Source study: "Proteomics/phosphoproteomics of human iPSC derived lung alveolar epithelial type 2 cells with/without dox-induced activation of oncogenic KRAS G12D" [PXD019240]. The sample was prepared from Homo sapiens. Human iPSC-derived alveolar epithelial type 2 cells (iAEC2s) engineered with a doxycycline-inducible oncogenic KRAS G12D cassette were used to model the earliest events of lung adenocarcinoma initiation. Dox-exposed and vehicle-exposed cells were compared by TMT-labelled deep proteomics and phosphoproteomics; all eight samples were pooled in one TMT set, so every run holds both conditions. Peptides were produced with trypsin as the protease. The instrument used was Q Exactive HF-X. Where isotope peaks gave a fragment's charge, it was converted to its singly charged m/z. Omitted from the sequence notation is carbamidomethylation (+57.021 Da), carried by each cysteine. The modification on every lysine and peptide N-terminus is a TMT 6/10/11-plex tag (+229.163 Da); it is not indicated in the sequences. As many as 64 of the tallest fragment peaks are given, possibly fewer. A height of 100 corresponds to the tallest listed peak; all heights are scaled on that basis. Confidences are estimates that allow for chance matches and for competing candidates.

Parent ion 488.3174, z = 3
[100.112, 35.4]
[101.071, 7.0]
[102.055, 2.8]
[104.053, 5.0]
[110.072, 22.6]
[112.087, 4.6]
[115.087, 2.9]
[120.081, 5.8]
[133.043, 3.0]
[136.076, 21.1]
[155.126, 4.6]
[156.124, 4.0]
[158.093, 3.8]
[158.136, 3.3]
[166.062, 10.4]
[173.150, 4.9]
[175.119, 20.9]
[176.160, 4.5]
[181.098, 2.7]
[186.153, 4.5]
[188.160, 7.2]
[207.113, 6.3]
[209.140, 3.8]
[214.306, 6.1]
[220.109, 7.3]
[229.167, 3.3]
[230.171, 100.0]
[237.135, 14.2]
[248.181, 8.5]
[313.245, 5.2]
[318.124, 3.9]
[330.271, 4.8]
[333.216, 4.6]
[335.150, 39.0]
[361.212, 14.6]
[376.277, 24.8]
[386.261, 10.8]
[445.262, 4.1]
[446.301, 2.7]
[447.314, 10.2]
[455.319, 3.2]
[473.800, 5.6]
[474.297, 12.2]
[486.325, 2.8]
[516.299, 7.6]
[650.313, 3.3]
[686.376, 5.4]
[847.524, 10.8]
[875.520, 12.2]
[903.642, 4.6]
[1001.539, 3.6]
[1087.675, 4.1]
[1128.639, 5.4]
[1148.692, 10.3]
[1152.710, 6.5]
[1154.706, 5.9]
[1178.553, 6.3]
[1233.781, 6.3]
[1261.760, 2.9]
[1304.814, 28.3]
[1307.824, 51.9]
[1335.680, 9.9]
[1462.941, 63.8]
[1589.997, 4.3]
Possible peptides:
  GKCAVIK [0.45]
Measured neutral mass: 1461.930 Da
Labelled peaks:
y1 376.277
b4 875.520
b6 1087.675
a4 847.524
p 1462.941
imm. C(cam) 133.043
tag ion 230.171